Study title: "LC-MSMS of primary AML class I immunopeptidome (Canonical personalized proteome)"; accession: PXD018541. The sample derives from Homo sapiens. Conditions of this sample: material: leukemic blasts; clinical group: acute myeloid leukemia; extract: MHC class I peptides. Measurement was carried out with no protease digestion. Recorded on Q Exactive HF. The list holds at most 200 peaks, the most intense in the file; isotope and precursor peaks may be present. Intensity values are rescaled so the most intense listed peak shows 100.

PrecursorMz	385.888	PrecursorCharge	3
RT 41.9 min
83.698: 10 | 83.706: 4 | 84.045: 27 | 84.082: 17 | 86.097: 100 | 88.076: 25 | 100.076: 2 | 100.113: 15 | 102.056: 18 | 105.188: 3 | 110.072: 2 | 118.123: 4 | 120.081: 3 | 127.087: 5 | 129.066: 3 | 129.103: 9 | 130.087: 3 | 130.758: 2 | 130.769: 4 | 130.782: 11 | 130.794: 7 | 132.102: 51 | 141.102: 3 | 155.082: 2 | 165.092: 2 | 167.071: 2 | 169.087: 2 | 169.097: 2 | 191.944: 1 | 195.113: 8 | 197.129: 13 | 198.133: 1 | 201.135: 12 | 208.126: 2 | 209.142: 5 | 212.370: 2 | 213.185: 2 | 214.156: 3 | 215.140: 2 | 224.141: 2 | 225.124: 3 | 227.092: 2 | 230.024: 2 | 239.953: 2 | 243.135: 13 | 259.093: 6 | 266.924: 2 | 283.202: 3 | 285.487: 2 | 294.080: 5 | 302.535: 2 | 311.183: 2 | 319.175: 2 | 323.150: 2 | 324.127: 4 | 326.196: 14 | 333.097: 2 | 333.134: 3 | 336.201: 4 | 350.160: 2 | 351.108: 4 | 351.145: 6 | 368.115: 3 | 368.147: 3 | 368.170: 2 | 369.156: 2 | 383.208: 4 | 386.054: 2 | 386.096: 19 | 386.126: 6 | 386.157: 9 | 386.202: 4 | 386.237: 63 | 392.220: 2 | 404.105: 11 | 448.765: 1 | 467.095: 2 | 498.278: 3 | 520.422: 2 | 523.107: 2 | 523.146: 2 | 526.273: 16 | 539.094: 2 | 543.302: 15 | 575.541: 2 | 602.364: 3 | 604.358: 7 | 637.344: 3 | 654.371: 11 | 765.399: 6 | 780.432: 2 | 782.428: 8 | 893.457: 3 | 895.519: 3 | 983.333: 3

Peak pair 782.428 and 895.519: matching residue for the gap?
Between the peaks lies a gap of 113.091, matching leucine or isoleucine (L/I), for which the residue mass is 113.084.

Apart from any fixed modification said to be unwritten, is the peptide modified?
No modification to report.

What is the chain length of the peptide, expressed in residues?
The peptide is 10 residues long.

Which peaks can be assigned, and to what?
y1 = 132.102 | b2 = 155.082 | b3 = 311.183 | b5 = 526.273 | b6 = 654.371 | b7 = 782.428 | b8 = 895.519 | y2-H2O = 243.135 | b6-NH3 = 637.344 | b6-NH3++ = 319.175 | b7-NH3 = 765.399 | b7-NH3++ = 383.208 | a2 = 127.087 | a5 = 498.278 | immonium E-H2O = 84.045 | immonium K-NH3 = 84.082 | immonium L/I = 86.097 | immonium E = 102.056

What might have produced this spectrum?
GPRSQKQLEL [0.99]

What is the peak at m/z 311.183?
The ion at m/z 311.183 is b3, corresponding to the first 3 residues (GPR), charge 1+.

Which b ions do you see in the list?
b2, b3, b5, b6, b7 and b8.